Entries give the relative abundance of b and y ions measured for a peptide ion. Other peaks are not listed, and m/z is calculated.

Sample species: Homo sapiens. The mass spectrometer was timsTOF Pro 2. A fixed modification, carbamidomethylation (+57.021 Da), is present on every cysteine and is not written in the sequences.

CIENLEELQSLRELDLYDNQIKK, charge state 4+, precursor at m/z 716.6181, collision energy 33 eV
[274.122, 40] <b(2)+>; [275.208, 47] <y(2)+>; [315.700, 56] <y(5)++>; [388.292, 27] <y(3)+>; [403.165, 86] <b(3)+>;
[454.745, 42] <y(7)++>; [511.287, 59] <y(8)++>; [517.208, 24] <b(4)+>; [630.292, 35] <b(5)+>; [630.393, 23] <y(5)+>;
[745.420, 50] <y(6)+>; [759.334, 32] <b(6)+>; [767.915, 34] <y(12)++>; [824.457, 39] <y(13)++>; [864.435, 100] <b(14)++>;
[867.973, 27] <y(14)++>; [888.377, 44] <b(7)+>; [908.484, 46] <y(7)+>; [921.949, 53] <b(15)++>; [932.002, 40] <y(15)++>;
[988.544, 95] <y(16)++>; [1001.461, 19] <b(8)+>; [1021.568, 17] <y(8)+>; [1053.066, 30] <y(17)++>; [1117.587, 66] <y(18)++>;
[1129.519, 4] <b(9)+>; [1136.595, 38] <y(9)+>; [1174.129, 29] <y(19)++>; [1216.551, 39] <b(10)+>; [1231.150, 10] <y(20)++>;
[1238.587, 28] <b(20)++>

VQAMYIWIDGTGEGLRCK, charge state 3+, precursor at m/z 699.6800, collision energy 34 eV
[228.134, 14] <b(2)+>; [299.171, 69] <b(3)+>; [317.179, 100] <y(5)++>; [430.212, 75] <b(4)+>; [489.245, 64] <y(9)++>;
[546.759, 69] <y(10)++>; [593.275, 42] <b(5)+>; [603.301, 46] <y(11)++>; [633.350, 66] <y(5)+>; [696.340, 76] <y(12)++>;
[706.359, 30] <b(6)+>; [752.882, 64] <y(13)++>; [762.393, 6] <y(6)+>; [819.414, 48] <y(7)+>; [834.414, 61] <y(14)++>;
[895.948, 52] <b(16)++>; [899.934, 53] <y(15)++>; [920.462, 30] <y(8)+>; [935.453, 59] <y(16)++>; [975.964, 25] <b(17)++>;
[977.483, 31] <y(9)+>; [999.482, 71] <y(17)++>; [1092.510, 85] <y(10)+>; [1205.594, 22] <y(11)+>; [1391.674, 5] <y(12)+>;
[1504.758, 39] <y(13)+>

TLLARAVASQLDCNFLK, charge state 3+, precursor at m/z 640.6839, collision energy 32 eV
[215.139, 7] <b(2)+>; [313.703, 34] <b(6)++>; [398.687, 34] <y(6)++>; [398.756, 3] <b(8)++>; [399.260, 39] <b(4)+>;
[407.265, 15] <y(3)+>; [442.272, 48] <b(9)++>; [455.229, 26] <y(7)++>; [506.301, 39] <b(10)++>; [519.258, 56] <y(8)++>;
[521.308, 31] <y(4)+>; [562.774, 45] <y(9)++>; [598.292, 19] <y(10)++>; [626.398, 27] <b(6)+>; [681.339, 46] <y(5)+>;
[725.467, 32] <b(7)+>; [757.393, 57] <b(14)++>; [761.396, 34] <y(13)++>; [796.366, 75] <y(6)+>; [796.504, 50] <b(8)+>;
[796.914, 65] <y(14)++>; [830.927, 15] <b(15)++>; [853.456, 100] <y(15)++>; [883.536, 39] <b(9)+>; [909.450, 53] <y(7)+>;
[909.998, 28] <y(16)++>; [1011.595, 51] <b(10)+>; [1037.508, 26] <y(8)+>; [1124.541, 22] <y(9)+>; [1124.679, 17] <b(11)+>;
[1195.578, 20] <y(10)+>; [1239.706, 7] <b(12)+>

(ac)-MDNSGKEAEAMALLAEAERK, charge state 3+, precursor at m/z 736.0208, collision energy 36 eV
[352.190, 17] <y(6)++>; [403.128, 20] <b(3)+>; [408.732, 49] <y(7)++>; [432.257, 15] <y(3)+>; [465.274, 48] <y(8)++>;
[490.160, 16] <b(4)+>; [503.294, 36] <y(4)+>; [538.222, 52] <b(10)++>; [547.182, 9] <b(5)+>; [566.313, 25] <y(10)++>;
[603.742, 26] <b(11)++>; [632.336, 19] <y(5)+>; [639.260, 26] <b(12)++>; [666.353, 6] <y(12)++>; [695.802, 24] <b(13)++>;
[701.872, 28] <y(13)++>; [703.373, 100] <y(6)+>; [752.345, 14] <b(14)++>; [766.393, 18] <y(14)++>; [787.863, 26] <b(15)++>;
[804.319, 18] <b(7)+>; [816.457, 47] <y(7)+>; [830.440, 30] <y(15)++>; [858.951, 13] <y(16)++>; [875.356, 26] <b(8)+>;
[902.467, 22] <y(17)++>; [929.541, 8] <y(8)+>; [959.489, 22] <y(18)++>; [1000.579, 18] <y(9)+>; [1004.399, 17] <b(9)+>;
[1017.002, 33] <y(19)++>; [1030.475, 29] <b(19)++>; [1075.436, 33] <b(10)+>; [1131.619, 10] <y(10)+>; [1206.477, 12] <b(11)+>;
[1277.514, 8] <b(12)+>; [1390.598, 2] <b(13)+>; [1531.778, 13] <y(14)+>

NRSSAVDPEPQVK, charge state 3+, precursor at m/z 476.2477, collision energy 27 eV
[271.151, 74] <b(2)+>; [349.198, 49] <y(6)++>; [358.183, 29] <b(3)+>; [406.711, 31] <y(7)++>; [445.215, 25] <b(4)+>;
[471.293, 64] <y(4)+>; [491.764, 33] <y(9)++>; [516.253, 20] <b(5)+>; [591.281, 35] <b(11)++>; [600.335, 24] <y(5)+>;
[615.321, 29] <b(6)+>; [640.815, 25] <b(12)++>; [697.388, 82] <y(6)+>; [730.348, 100] <b(7)+>; [812.415, 26] <y(7)+>;
[911.483, 32] <y(8)+>

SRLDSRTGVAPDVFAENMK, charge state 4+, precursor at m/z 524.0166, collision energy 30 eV
[280.145, 6] <b(5)++>; [472.251, 19] <b(4)+>; [521.239, 36] <y(4)+>; [522.283, 35] <b(10)++>; [592.276, 15] <y(5)+>;
[628.323, 100] <b(12)++>; [677.857, 38] <b(13)++>; [739.344, 46] <y(6)+>; [786.910, 37] <b(15)++>

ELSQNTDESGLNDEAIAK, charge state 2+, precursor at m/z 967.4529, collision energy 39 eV
[243.134, 68] <b(2)+>; [402.271, 32] <y(4)+>; [458.225, 100] <b(4)+>; [572.267, 50] <b(5)+>; [646.341, 55] <y(6)+>;
[673.315, 54] <b(6)+>; [760.384, 48] <y(7)+>; [873.468, 13] <y(8)+>; [917.385, 65] <b(8)+>; [930.489, 50] <y(9)+>;
[1004.417, 51] <b(9)+>; [1017.521, 42] <y(10)+>; [1146.564, 21] <y(11)+>; [1174.522, 38] <b(11)+>; [1261.591, 48] <y(12)+>;
[1362.638, 30] <y(13)+>; [1476.681, 18] <y(14)+>; [1532.635, 27] <b(14)+>

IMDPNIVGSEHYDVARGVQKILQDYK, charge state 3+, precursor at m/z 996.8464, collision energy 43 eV
[457.212, 34] <b(4)+>; [571.254, 21] <b(5)+>; [684.339, 42] <b(6)+>; [783.407, 20] <b(7)+>; [1056.503, 25] <b(10)+>;
[1103.566, 30] <y(19)++>; [1153.100, 100] <y(20)++>; [1209.642, 33] <y(21)++>; [1266.664, 36] <y(22)++>

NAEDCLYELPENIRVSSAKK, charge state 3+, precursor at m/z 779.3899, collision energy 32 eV
[315.130, 36] <b(3)+>; [430.157, 41] <b(4)+>; [614.854, 49] <y(11)++>; [671.396, 48] <y(12)++>; [703.272, 75] <b(6)+>;
[735.917, 47] <y(13)++>; [775.478, 20] <y(7)+>; [817.449, 35] <y(14)++>; [866.335, 13] <b(7)+>; [873.991, 100] <y(15)++>;
[908.930, 38] <b(15)++>; [954.006, 39] <y(16)++>; [1011.520, 33] <y(17)++>; [1076.041, 47] <y(18)++>; [1108.462, 25] <b(9)+>;
[1111.560, 33] <y(19)++>; [1228.701, 12] <y(11)+>

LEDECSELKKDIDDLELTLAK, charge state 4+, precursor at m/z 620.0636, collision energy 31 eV
[243.134, 32] <b(2)+>; [331.234, 37] <y(3)+>; [358.161, 4] <b(3)+>; [432.282, 51] <y(4)+>; [451.763, 39] <y(8)++>;
[545.366, 24] <y(5)+>; [674.308, 45] <b(11)++>; [674.408, 100] <y(6)+>; [687.380, 48] <y(12)++>; [730.851, 69] <b(12)++>;
[787.492, 32] <y(7)+>; [807.969, 33] <y(14)++>; [845.877, 54] <b(14)++>; [863.309, 28] <b(7)+>; [872.491, 63] <y(15)++>;
[902.519, 20] <y(8)+>; [916.007, 34] <y(16)++>; [966.941, 40] <b(16)++>; [976.393, 27] <b(8)+>; [996.022, 22] <y(17)++>;
[1017.546, 9] <y(9)+>; [1060.543, 60] <y(18)++>; [1130.630, 20] <y(10)+>; [1347.610, 23] <b(11)+>

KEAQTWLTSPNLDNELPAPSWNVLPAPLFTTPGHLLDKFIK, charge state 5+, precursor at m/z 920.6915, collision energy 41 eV
[407.265, 47] <y(3)+>; [457.241, 48] <b(4)+>; [535.360, 44] <y(4)+>; [558.288, 36] <b(5)+>; [685.396, 51] <y(12)++>;
[744.367, 15] <b(6)+>; [763.471, 31] <y(6)+>; [815.472, 28] <y(14)++>; [857.452, 15] <b(7)+>; [863.998, 37] <y(15)++>;
[864.415, 42] <b(15)++>; [876.555, 4] <y(7)+>; [920.957, 47] <b(16)++>; [948.043, 100] <y(17)++>; [958.499, 37] <b(8)+>;
[969.484, 31] <b(17)++>; [1004.585, 54] <y(18)++>; [1005.002, 36] <b(18)++>; [1045.531, 27] <b(9)+>; [1054.119, 31] <y(19)++>;
[1111.141, 60] <y(20)++>; [1167.688, 17] <y(10)+>; [1204.180, 29] <y(21)++>; [1256.627, 22] <b(11)+>; [1296.223, 11] <y(23)++>;
[1369.711, 46] <b(12)+>; [1484.738, 26] <b(13)+>

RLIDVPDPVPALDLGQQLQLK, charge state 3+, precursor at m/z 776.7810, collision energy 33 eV
[260.197, 22] <y(2)+>; [388.255, 17] <y(3)+>; [453.756, 23] <b(8)++>; [498.303, 16] <b(4)+>; [501.340, 19] <y(4)+>;
[503.290, 29] <b(9)++>; [521.798, 21] <y(9)++>; [551.816, 21] <b(10)++>; [597.372, 12] <b(5)+>; [629.398, 10] <y(5)+>;
[643.877, 21] <b(12)++>; [662.385, 94] <y(12)++>; [701.390, 17] <b(13)++>; [711.919, 16] <y(13)++>; [757.457, 13] <y(6)+>;
[757.932, 21] <b(14)++>; [809.452, 58] <b(7)+>; [814.478, 35] <y(7)+>; [850.473, 13] <b(16)++>; [906.504, 15] <b(8)+>;
[914.502, 18] <b(17)++>; [916.020, 15] <y(17)++>; [927.562, 36] <y(8)+>; [971.044, 19] <b(18)++>; [1005.573, 100] <b(9)+>;
[1035.073, 12] <b(19)++>; [1042.589, 10] <y(9)+>; [1091.615, 18] <b(20)++>; [1155.673, 6] <y(10)+>; [1173.663, 11] <b(11)+>;
[1226.710, 16] <y(11)+>; [1286.747, 10] <b(12)+>; [1323.763, 47] <y(12)+>; [1401.774, 10] <b(13)+>; [1422.832, 12] <y(13)+>;
[1519.884, 15] <y(14)+>

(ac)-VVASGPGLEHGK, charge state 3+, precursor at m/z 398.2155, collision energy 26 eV
[341.193, 25] <y(3)+>; [369.201, 100] <y(7)++>; [397.711, 42] <y(8)++>; [441.227, 31] <y(9)++>; [470.236, 16] <y(4)+>;
[476.746, 42] <y(10)++>; [495.256, 29] <b(10)++>; [583.320, 16] <y(5)+>; [640.341, 36] <y(6)+>; [737.394, 37] <y(7)+>;
[794.416, 4] <y(8)+>; [881.448, 46] <y(9)+>; [952.485, 31] <y(10)+>